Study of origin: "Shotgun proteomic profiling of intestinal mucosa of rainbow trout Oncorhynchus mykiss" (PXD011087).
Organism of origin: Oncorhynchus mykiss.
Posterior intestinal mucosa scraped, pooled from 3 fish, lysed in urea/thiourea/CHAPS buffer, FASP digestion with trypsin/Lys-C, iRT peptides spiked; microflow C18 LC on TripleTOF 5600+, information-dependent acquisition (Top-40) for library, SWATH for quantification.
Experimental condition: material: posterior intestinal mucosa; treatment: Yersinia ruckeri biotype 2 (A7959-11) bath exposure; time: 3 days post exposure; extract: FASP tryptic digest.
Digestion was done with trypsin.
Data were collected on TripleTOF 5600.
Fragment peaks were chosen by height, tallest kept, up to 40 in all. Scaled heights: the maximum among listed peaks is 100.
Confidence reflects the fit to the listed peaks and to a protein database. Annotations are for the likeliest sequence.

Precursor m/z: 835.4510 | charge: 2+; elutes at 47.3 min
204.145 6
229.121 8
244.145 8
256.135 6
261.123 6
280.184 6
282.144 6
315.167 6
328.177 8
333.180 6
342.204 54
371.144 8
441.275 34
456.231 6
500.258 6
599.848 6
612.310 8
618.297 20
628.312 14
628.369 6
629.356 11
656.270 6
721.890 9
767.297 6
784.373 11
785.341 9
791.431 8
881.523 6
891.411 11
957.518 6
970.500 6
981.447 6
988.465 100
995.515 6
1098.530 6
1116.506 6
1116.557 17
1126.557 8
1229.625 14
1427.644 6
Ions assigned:
* 229.121 = b2
* 315.167 = y3-18
* 333.180 = y3
* 342.204 = b3
* 441.275 = b4
* 891.411 = y9
* 988.465 = y10
* 1098.530 = y11-18
* 1116.557 = y11
* 1229.625 = y12
Top candidate: IDLVIKPGTDEGVEGK - high, 99%
Formula: C73H124N18O26 | Calculated monoisotopic mass: 1668.8934 Da | Error: -3.6 ppm | Explained intensity: 53% | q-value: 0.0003 | Neutral mass: 1668.887 Da | Residues the ladder does not order: I1-D2, G8-V13, E14-K16